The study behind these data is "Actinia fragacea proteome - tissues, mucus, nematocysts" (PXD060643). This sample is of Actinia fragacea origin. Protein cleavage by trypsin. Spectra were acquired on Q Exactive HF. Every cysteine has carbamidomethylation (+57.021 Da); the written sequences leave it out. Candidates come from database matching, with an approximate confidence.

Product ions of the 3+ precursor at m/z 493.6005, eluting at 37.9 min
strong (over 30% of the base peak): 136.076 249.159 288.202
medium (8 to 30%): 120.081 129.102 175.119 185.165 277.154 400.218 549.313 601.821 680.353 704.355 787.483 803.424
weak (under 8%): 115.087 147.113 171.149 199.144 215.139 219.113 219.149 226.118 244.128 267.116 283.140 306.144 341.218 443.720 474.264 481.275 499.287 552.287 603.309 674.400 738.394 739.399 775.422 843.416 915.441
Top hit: YLVGDKVTEADIR
Estimated confidence: 0.99
Mods: none | Error: +1.4 ppm | Cleavages seen: 8 of 12 | Protein: Uncharacterized protein LOC116295164 (LOC116295164, A0A6P8I1K6)
Fragment annotation: 136.076 (imm Y); 288.202 (y2+); 249.159 (a2+); 704.355 (y6+); 803.424 (y7+); 175.119 (y1+); 277.154 (b2+); 601.821 (y11++); 400.218 (int. VGDK); 552.287 (y10++); 244.128 (int. DK); 474.264 (y4+); 603.309 (y5+)